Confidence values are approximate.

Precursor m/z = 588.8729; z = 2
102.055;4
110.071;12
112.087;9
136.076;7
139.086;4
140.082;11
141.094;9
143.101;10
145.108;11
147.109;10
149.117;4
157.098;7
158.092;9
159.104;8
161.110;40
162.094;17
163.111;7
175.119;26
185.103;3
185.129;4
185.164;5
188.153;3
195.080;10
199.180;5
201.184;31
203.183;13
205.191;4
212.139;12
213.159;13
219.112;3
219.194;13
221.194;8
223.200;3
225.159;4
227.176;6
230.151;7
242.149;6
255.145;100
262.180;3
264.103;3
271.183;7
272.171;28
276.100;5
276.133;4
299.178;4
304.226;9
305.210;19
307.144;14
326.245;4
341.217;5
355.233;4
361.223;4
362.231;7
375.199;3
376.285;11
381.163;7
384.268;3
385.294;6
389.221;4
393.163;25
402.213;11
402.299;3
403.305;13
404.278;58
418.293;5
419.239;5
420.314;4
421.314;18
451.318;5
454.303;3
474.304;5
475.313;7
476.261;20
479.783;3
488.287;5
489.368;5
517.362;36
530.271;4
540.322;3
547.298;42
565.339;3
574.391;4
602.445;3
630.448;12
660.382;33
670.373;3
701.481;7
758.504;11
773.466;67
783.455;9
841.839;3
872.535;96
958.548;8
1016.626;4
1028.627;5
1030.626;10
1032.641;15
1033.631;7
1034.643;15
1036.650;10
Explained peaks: 112.087: imm R-NH3 | 158.092: y1-NH3+ | 175.119: y1+ | 185.129: IA internal | 199.180: LI-CO internal | 227.176: LI internal | 242.149: IAG internal | 255.145: y2-NH3+ | 272.171: y2+ | 276.133: AGF internal | 305.210: tag ion | 355.233: LIAG internal | 376.285: a1+ | 402.213: y3-NH3+ | 404.278: b1+ | 419.239: y3+ | 476.261: y4+ | 489.368: a2+ | 517.362: b2+ | 530.271: y5-NH3+ | 547.298: y5+ | 630.448: b3+ | 660.382: y6+ | 701.481: b4+ | 758.504: b5+ | 773.466: y7+
Peptide candidates: {"[iTRAQ8plex]-VLIAGFPR": "very strong"}
Modifications: an iTRAQ 8-plex tag on the N-terminus; Formula: C49[13C]7H93N14[15N]O12; Precursor error: -1.8 ppm; Matched intensity: 45%; Bonds covered: 7 of 7; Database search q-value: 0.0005; From protein: 1-alkyl-2-acetylglycerophosphocholine esterase (PTTT1_LOCUS43594, A0A8J9SGI0); Protein's organism: Phaeodactylum tricornutum; Observed mass: 1175.731 Da; Order not shown by the fragments: none

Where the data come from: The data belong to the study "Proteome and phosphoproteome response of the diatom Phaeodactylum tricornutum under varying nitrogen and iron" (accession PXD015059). organism=Phaeodactylum tricornutum. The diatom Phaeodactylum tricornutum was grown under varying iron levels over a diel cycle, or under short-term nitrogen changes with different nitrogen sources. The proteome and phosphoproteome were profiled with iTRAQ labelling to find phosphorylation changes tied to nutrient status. The sample: material: cells. The protein sample was treated with trypsin for digestion. Instrument | LTQ Orbitrap Velos.